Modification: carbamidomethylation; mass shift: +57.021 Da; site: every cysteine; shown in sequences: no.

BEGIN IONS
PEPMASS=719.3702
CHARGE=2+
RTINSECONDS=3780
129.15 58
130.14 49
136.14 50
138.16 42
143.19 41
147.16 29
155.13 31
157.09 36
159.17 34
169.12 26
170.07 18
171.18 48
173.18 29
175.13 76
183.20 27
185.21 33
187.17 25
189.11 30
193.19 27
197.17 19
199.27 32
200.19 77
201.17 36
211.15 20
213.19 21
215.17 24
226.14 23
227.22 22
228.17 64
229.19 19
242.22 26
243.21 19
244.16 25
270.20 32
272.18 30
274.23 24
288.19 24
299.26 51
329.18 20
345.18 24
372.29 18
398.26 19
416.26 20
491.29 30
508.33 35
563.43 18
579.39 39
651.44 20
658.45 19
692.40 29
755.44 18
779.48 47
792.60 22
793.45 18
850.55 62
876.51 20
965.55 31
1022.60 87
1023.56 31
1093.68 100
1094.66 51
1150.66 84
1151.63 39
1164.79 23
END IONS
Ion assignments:
y1 175.13
y4 508.33
y5 579.39
y6 692.40
y7 779.48
y8 850.55
y9 965.55
y10 1022.60
y11 1093.68
y12 1150.66
b2 189.11
b4 345.18
b5 416.26
y1-H2O 157.09
b2-H2O 171.18
b5-H2O 398.26
b3-H2O or y2-H2O 270.20
b3 or y2 288.19
Imm-Y 136.14
y10 M+1 1023.56
y11 M+1 1094.66
y12 M+1 1151.63
Candidates, best first:
- STVGAGDASLAGYLR (0.99)
Calculated monoisotopic mass: 1436.7260 Da | Precursor mass error: -0.1 ppm | Backbone bonds with an ion: 11 of 14 | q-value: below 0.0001 | Precursor neutral mass: 1436.726 Da

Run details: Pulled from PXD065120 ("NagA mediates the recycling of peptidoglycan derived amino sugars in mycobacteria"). The biological material was derived from Mycolicibacterium smegmatis. Sample details: material: whole cells; medium: Middlebrook 7H9; time: mid-exponential phase (OD600 0.8); genotype: wild type. Proteins were cut into peptides with trypsin. The instrument in this experiment was Orbitrap Fusion. The fragment scans are low resolution (about ±0.5 m/z).